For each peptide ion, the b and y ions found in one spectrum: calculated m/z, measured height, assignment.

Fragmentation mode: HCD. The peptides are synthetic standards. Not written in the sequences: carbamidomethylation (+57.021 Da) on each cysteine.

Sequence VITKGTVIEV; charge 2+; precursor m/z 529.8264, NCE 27
959.577 <6> [y9]
941.567 <53> [b9]
846.493 <80> [y8]
812.524 <100> [b8]
745.445 <5> [y7]
699.440 <91> [b7]
600.372 <48> [b6]
499.324 <15> [b5]
471.287 <15> [b9 2+]
459.281 <2> [y4]
442.302 <3> [b4]
406.766 <8> [b8 2+]
360.213 <9> [y3]
350.224 <3> [b7 2+]
314.207 <5> [b3]
247.129 <38> [y2]
213.160 <44> [b2]
118.086 <50> [y1]

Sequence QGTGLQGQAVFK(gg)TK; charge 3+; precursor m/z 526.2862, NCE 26
992.552 <13> [y8]
940.485 <2> [b10]
935.531 <4> [y7]
841.416 <16> [b9]
807.472 <51> [y6]
770.379 <11> [b8]
736.435 <50> [y5]
724.896 <3> [y13 2+]
696.386 <3> [y12 2+]
645.862 <5> [y11 2+]
642.321 <6> [b7]
637.367 <100> [y4]
617.351 <3> [y10 2+]
585.299 <20> [b6]
560.809 <9> [y9 2+]
496.780 <8> [y8 2+]
490.298 <24> [y3]
468.269 <1> [y7 2+]
457.241 <19> [b5]
404.240 <5> [y6 2+]
368.721 <11> [y5 2+]
344.156 <2> [b4]
319.187 <8> [y4 2+]
287.135 <1> [b3]
248.160 <8> [y2]
186.087 <15> [b2]
147.113 <4> [y1]

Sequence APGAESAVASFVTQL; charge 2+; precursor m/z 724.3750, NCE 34
1188.589 <15> [b13]
1087.542 <7> [b12]
988.473 <19> [b11]
841.405 <24> [b10]
754.373 <30> [b9]
683.336 <54> [b8]
584.267 <28> [b7]
513.230 <24> [b6]
460.277 <3> [y4]
426.198 <17> [b5]
361.208 <29> [y3]
297.156 <8> [b4]
260.160 <33> [y2]
226.119 <100> [b3]
169.097 <11> [b2]
132.102 <18> [y1]

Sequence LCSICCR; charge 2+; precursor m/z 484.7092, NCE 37
855.327 <40> [y6]
695.296 <100> [y5]
608.264 <21> [y4]
495.180 <31> [y3]
361.154 <7> [b3]
335.150 <9> [y2]
274.122 <9> [b2]
175.119 <10> [y1]